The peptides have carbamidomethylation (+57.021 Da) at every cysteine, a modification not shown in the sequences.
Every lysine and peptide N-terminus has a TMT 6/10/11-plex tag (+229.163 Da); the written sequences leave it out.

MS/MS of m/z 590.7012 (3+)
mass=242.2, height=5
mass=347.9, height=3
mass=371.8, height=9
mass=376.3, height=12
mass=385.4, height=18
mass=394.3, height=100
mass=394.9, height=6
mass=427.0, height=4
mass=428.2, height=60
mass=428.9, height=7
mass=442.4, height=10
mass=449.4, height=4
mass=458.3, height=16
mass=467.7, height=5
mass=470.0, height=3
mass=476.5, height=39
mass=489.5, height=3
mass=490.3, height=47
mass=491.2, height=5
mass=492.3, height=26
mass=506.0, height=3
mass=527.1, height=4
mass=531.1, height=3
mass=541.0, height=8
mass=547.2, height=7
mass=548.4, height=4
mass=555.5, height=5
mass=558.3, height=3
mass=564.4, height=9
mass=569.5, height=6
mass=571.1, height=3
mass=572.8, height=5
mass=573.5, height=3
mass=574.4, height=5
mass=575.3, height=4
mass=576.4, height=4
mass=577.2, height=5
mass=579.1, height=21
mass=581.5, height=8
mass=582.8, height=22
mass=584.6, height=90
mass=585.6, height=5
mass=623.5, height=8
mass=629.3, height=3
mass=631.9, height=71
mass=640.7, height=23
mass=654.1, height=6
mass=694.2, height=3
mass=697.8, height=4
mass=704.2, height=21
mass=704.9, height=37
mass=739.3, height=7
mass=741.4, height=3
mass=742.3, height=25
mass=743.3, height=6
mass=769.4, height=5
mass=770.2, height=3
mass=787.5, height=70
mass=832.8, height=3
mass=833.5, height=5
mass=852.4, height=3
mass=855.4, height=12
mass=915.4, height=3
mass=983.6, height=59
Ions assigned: y1 376.3; y2 490.3; y5 787.5; y5(2+) 394.3; y6(2+) 458.3; b4 629.3; b5 742.3; b5(2+) 371.8; b6 855.4; b6(2+) 428.2; b7 983.6; b7(2+) 492.3; b10(2+) 640.7; b10-H2O(2+) 631.9; b9-H2O(2+) or b9-NH3(2+) 582.8; parent-H2O(3+) 584.6; y2 M+1 491.2; b5 M+1 743.3
What it could be:
#1 QLGTLLQPTVNK 0.99
Mods: only the fixed ones
Precursor error: +0.1 ppm
Matched intensity: 66%
Organism: Mus musculus
Observed mass: 1769.082 Da
Order taken from the database: Q1-T4, P8-V10

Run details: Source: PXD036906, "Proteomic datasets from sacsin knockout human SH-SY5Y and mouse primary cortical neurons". Taxonomy: Mus musculus. Digestion: trypsin. These are CID spectra. Fragment tolerance: 0.5 m/z.